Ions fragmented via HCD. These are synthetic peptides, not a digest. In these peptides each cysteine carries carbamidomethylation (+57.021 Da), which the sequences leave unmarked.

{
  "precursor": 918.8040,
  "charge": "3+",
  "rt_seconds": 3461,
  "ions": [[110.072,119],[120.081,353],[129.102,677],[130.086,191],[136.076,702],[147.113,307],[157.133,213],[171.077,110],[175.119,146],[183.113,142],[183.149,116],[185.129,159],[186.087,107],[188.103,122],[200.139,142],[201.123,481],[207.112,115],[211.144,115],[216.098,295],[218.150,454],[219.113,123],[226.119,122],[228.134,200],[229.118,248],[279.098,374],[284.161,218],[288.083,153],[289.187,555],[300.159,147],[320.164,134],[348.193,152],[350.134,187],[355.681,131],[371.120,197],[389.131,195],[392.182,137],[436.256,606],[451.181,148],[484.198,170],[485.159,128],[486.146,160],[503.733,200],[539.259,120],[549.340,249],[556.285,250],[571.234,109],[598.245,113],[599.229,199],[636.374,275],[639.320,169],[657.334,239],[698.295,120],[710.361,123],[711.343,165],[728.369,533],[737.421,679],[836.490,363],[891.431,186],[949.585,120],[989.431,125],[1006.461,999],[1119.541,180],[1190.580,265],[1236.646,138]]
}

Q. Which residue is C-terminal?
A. Lysine, K.

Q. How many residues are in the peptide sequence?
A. 27 residues in total.

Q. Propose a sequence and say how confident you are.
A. KNAGGQTAYDLALNTGDDLVTSLFAAK
Certainty: very strong

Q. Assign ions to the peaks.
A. 120.081 is immonium F, 129.102 is y1-18, 130.086 is y1-17, 136.076 is immonium Y, 147.113 is y1, 157.133 is int(LA-28), 185.129 is int(LA), 186.087 is int(NA), 188.103 is int(NT-28), 200.139 is y2-18, 201.123 is y2-17, 216.098 is int(NT), 218.150 is y2, 219.113 is int(FA), 226.119 is b2-17, 228.134 is int(LN), 229.118 is int(DL), 279.098 is int(YD), 288.083 is int(GDD), 289.187 is y3, 320.164 is b7-18^2, 348.193 is int(SLF), 350.134 is int(AYD), 355.681 is b8-18^2, 389.131 is int(TGDD), 392.182 is int(YDL), 436.256 is y4, 451.181 is int(TAYD), 503.733 is b10^2, 539.259 is b6-17, 549.340 is y5, 556.285 is b6, 636.374 is y6, 639.320 is b7-18, 657.334 is b7, 710.361 is b8-18, 711.343 is b8-17, 728.369 is b8, 737.421 is y7, 836.490 is y8, 891.431 is b9, 989.431 is b10-17, 1006.461 is b10, 1119.541 is b11, 1190.580 is b12, 1236.646 is y12

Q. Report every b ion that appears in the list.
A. b6, b7, b8, b9, b10, b11 and b12.

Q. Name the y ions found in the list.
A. y1, y2, y3, y4, y5, y6, y7, y8 and y12.